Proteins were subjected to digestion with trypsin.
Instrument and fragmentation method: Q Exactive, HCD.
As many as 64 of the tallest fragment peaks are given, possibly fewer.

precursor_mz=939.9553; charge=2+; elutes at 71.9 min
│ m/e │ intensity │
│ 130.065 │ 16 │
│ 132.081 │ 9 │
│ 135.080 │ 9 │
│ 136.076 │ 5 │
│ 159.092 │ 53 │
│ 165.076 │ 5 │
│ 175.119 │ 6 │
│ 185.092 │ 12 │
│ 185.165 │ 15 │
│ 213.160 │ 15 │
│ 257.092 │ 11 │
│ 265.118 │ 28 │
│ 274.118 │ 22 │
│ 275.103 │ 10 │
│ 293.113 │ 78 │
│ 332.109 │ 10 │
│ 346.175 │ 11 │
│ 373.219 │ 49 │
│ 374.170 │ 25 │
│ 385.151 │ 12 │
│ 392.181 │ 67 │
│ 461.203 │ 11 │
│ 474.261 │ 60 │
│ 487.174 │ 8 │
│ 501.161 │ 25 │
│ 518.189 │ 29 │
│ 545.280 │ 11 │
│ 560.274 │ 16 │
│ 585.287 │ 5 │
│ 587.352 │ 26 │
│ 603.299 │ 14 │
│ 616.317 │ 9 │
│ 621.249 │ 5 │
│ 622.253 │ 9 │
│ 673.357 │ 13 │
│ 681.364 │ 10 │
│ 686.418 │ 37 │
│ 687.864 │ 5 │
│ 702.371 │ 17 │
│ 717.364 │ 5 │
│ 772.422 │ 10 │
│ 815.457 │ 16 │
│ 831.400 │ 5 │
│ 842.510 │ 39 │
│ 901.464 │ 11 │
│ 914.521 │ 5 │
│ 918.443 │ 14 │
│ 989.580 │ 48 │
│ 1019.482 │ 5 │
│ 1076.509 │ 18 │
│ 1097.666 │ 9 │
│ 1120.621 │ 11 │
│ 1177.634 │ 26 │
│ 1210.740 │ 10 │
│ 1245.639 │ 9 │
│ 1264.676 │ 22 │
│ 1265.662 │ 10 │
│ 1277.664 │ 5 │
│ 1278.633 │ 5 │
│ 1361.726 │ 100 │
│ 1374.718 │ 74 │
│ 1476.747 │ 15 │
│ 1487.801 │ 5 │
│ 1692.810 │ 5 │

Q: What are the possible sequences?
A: WSEDPSGMFGVVLTPTR
Confidence: near certain

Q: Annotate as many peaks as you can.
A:
159.09 → imm(W)
175.12 → y1
185.09 → int(PS)
185.17 → int(VL-CO)
213.16 → int(VL)
274.12 → b2
332.11 → int(SED)
373.22 → y3
385.15 → b3-H2O
474.26 → y4
518.19 → b4
587.35 → y5
681.36 → y13²⁺
686.42 → y6
842.51 → y8
989.58 → y9
1120.62 → y10
1177.63 → y11
1264.68 → y12
1361.73 → y13
1476.75 → y14
1692.81 → y16

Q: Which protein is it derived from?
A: ATP-dependent RNA helicase DBP8 (DBP8, P38719), residues 64 to 80.

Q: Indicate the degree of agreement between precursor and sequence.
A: The m/z calculates to 939.9564, so the error is -1.1 ppm.